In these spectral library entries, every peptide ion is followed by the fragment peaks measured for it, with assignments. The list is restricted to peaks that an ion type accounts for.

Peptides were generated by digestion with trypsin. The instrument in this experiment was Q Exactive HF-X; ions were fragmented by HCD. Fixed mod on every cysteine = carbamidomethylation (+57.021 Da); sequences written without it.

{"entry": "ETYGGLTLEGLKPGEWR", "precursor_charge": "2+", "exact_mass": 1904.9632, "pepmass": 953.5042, "ions": [[136.078, 156, "imm. Y"], [175.121, 226, "y1+"], [187.147, 158, "int. LT-CO"], [213.090, 84, "b2-H2O+"], [215.142, 97, "int. LT"], [231.100, 62, "b2+"], [361.203, 368, "y2+"], [376.155, 58, "b3-H2O+"], [433.178, 60, "b4-H2O+"], [490.197, 125, "b5-H2O+"], [508.207, 46, "b5+"], [593.305, 74, "a6+"], [603.285, 109, "b6-H2O+"], [621.295, 56, "b6+"], [643.358, 117, "y11++"], [644.324, 999, "y5+"], [699.899, 58, "y12++"], [704.334, 172, "b7-H2O+"], [728.414, 80, "y13++"], [756.923, 172, "y14++"], [772.420, 281, "y6+"], [817.420, 85, "b8-H2O+"], [838.456, 226, "y15++"], [885.515, 105, "y7+"], [888.980, 76, "y16++"], [942.529, 432, "y8+"], [944.498, 461, "precursor-H2O++"], [946.464, 50, "b9-H2O+"], [1071.572, 335, "y9+"], [1134.588, 56, "b11+"], [1184.658, 230, "y10+"], [1285.708, 301, "y11+"], [1455.807, 51, "y13+"], [1512.841, 76, "y14+"]]}
Conf.: high

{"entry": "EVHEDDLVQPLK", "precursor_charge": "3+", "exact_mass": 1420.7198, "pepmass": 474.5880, "ions": [[101.073, 139, "imm. Q"], [110.073, 191, "imm. H"], [129.104, 659, "y1-H2O+"], [130.088, 337, "y1-NH3+"], [147.115, 999, "y1+"], [201.126, 131, "a2+"], [229.121, 276, "b2+"], [260.201, 382, "y2+"], [328.193, 106, "int. DLV"], [348.171, 127, "b3-H2O+"], [357.255, 791, "y3+"], [366.180, 115, "b3+"], [467.304, 367, "y4-H2O+"], [468.289, 651, "y4-NH3+"], [485.315, 130, "y4+"], [497.171, 181, "int. HEDD"], [584.385, 271, "y5+"], [592.244, 114, "b5-H2O+"], [707.272, 549, "b6-H2O+"], [725.283, 488, "b6+"], [820.359, 204, "b7-H2O+"], [838.369, 349, "b7+"]]}
Conf.: high